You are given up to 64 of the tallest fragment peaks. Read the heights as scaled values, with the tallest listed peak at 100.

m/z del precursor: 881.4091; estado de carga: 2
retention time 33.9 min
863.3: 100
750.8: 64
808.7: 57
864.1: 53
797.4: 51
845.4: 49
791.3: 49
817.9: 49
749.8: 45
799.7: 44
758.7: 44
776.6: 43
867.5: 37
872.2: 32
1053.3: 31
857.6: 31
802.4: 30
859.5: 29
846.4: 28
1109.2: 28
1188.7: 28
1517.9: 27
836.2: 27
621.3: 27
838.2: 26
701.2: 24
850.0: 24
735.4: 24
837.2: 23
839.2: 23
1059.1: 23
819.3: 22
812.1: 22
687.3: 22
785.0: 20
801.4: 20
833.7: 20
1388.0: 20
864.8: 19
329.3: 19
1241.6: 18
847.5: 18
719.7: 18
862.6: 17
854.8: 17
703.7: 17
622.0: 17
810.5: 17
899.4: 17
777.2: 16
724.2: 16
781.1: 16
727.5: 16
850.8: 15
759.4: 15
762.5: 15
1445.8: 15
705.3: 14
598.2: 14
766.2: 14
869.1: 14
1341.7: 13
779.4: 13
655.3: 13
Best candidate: VM[Oxidation]KPQDSGGSANEQAVQ [possible, 50%] or VMKP[Oxidation]QDSGGSANEQAVQ [possible, 50%]
From protein: Elongin-B (Elob, P62869)
Location: 102-118
Species: Mus musculus
Assignments, assuming the first:
863.3: 100 <unassigned>
750.8: 64 <unassigned>
808.7: 57 <b16²⁺>
864.1: 53 <unassigned>
797.4: 51 <unassigned>
845.4: 49 <unassigned>
791.3: 49 <unassigned>
817.9: 49 <unassigned>
749.8: 45 <unassigned>
799.7: 44 <unassigned>
758.7: 44 <y15²⁺>
776.6: 43 <unassigned>
867.5: 37 <unassigned>
872.2: 32 <p-H2O²⁺>
1053.3: 31 <unassigned>
857.6: 31 <unassigned>
802.4: 30 <b7>
859.5: 29 <b8>
846.4: 28 <unassigned>
1109.2: 28 <unassigned>
1188.7: 28 <b12>
1517.9: 27 <unassigned>
836.2: 27 <unassigned>
621.3: 27 <unassigned>
838.2: 26 <unassigned>
701.2: 24 <unassigned>
850.0: 24 <unassigned>
735.4: 24 <unassigned>
837.2: 23 <unassigned>
839.2: 23 <unassigned>
1059.1: 23 <unassigned>
819.3: 22 <unassigned>
812.1: 22 <unassigned>
687.3: 22 <a6>
785.0: 20 <unassigned>
801.4: 20 <unassigned>
833.7: 20 <unassigned>
1388.0: 20 <unassigned>
864.8: 19 <unassigned>
329.3: 19 <unassigned>
1241.6: 18 <unassigned>
847.5: 18 <unassigned>
719.7: 18 <unassigned>
862.6: 17 <unassigned>
854.8: 17 <unassigned>
703.7: 17 <unassigned>
622.0: 17 <unassigned>
810.5: 17 <unassigned>
899.4: 17 <b9-NH3>
777.2: 16 <unassigned>
724.2: 16 <unassigned>
781.1: 16 <unassigned>
727.5: 16 <unassigned>
850.8: 15 <unassigned>
759.4: 15 <y7>
762.5: 15 <unassigned>
1445.8: 15 <b14>
705.3: 14 <unassigned>
598.2: 14 <unassigned>
766.2: 14 <unassigned>
869.1: 14 <unassigned>
1341.7: 13 <unassigned>
779.4: 13 <unassigned>
655.3: 13 <unassigned>

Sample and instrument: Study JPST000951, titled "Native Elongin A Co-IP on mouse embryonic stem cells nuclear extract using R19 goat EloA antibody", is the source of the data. Sample source (organism): Mus musculus. Sample details: strain: embryonic stem cells; material: nuclear extract; genotype: wild type; treatment: anti-Elongin A antibody pull-down; extract: co-immunoprecipitation, in-gel trypsin digest. Peptides were produced with trypsin as the protease. Spectra were recorded on LTQ Orbitrap Velos using CID fragmentation. Fragment masses are of low resolution, good to about 0.5 m/z.